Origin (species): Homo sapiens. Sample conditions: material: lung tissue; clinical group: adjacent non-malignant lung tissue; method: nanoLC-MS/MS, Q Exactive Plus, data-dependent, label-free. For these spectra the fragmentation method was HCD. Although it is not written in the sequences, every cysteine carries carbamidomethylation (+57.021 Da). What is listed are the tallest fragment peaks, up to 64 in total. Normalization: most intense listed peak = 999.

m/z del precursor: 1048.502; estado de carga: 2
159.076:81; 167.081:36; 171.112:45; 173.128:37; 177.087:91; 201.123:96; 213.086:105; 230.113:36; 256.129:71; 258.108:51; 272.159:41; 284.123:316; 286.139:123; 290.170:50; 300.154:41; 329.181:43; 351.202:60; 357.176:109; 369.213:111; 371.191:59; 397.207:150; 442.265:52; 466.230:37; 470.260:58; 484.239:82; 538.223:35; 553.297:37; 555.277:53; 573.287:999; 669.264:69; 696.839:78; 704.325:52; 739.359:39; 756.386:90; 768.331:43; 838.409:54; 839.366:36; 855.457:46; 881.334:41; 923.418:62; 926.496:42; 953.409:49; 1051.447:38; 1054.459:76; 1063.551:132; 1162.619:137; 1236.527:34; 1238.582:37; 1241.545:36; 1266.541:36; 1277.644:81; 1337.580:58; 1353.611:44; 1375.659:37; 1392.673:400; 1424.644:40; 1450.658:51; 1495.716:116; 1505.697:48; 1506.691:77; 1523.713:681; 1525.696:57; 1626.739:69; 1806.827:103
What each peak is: 177.087: y2 +SA, 290.170: y3 +L, 573.287: y6 +PN[Deamidated]A, 704.325: y7 +M, 1241.545: y12, 1525.696: y15 +NAV, 1626.739: y16 +T, 171.112: b2 +VA, 286.139: b3 +D, 357.176: b4 +A, 470.260: b5 +L, 756.386: b8 +TNA, 855.457: b9 +V, 926.496: b10 +A, 1063.551: b11 +H, 1162.619: b12 +V, 1277.644: b13 +D, 1392.673: b14 +D, 696.839: b14^2+, 1523.713: b15 +M, 1806.827: b18 +PN[Deamidated]A, 159.076: y2-18, 272.159: y3-18, 555.277: y6-18, 553.297: b6-18, 739.359: b8-17, 1505.697: b15-18, 1506.691: b15-17, 329.181: a4, 442.265: a5, 1495.716: a15, 173.128: int(LS-28), 201.123: int(LS), 213.086: int(PN[Deamidated]), 258.108: int(ADA), 284.123: int(PN[Deamidated]A), 300.154: int(DAL), 371.191: int(ADAL), 397.207: int(PN[Deamidated]AL), 484.239: int(PN[Deamidated]ALS)
Possible identities:
1. VADALTNAVAHVDDMPN[Deamidated]ALSA: 99%
Molecular formula: C88H142N24O33S; Calculated monoisotopic mass: 2094.9892 Da; From protein: Hemoglobin subunit alpha (HBA1, P69905); Residues: 63-83; Organism: Homo sapiens; Precursor neutral mass: 2094.989 Da; Residues whose order the peaks leave open: V1-A2, N7-A8, P16-A18, S20-A21